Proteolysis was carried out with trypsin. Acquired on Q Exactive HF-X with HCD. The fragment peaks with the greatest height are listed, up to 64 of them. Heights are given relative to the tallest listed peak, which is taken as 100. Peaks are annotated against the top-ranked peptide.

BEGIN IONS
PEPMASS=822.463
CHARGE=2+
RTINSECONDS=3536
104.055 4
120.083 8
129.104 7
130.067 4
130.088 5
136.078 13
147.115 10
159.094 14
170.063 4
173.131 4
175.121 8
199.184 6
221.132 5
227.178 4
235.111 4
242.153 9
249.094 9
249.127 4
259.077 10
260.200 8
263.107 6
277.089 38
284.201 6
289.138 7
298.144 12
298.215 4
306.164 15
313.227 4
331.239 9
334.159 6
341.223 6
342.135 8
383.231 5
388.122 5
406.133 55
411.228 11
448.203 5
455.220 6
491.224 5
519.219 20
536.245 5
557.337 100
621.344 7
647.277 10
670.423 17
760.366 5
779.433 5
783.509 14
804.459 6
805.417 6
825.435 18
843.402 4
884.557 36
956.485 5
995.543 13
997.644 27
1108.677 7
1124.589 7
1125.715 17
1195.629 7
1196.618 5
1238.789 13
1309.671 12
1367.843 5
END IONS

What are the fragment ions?
y1: 147.115
y2: 260.200
y3: 331.239
y5: 557.337
y6: 670.423
y7: 783.509
y8: 884.557
y9: 997.644
y11: 1238.789
y12: 1367.843
b2: 277.089
b3: 406.133
b4: 519.219
b5: 647.277
b6: 760.366
y1-H2O: 129.104
y1-NH3: 130.088
y3-H2O: 313.227
y10-NH3: 1108.677
b2-H2O: 259.077
b3-CH4SO: 342.135
b3-H2O: 388.122
b4-CH4SO: 455.220
b7-H2O: 843.402
b8-H2O: 956.485
a2: 249.094
a4: 491.224
int. LI-CO: 199.184
int. LI: 227.178
int. LQ: 242.153
int. PEA: 298.144
int. IPEA: 411.228
imm. M: 104.055

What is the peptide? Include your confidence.
#1 M[Oxidation]EELQLTLIPEAIK - secure, 99%

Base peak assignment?
The signal at m/z 557.337 is annotated y5: the last 5 residues (PEAIK), charge 1+.

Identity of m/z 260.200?
Peak at m/z 260.200, assigned y2: the last 2 residues (IK), charge 1+.

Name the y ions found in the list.
y1, y2, y3, y5, y6, y7, y8, y9, y11 and y12.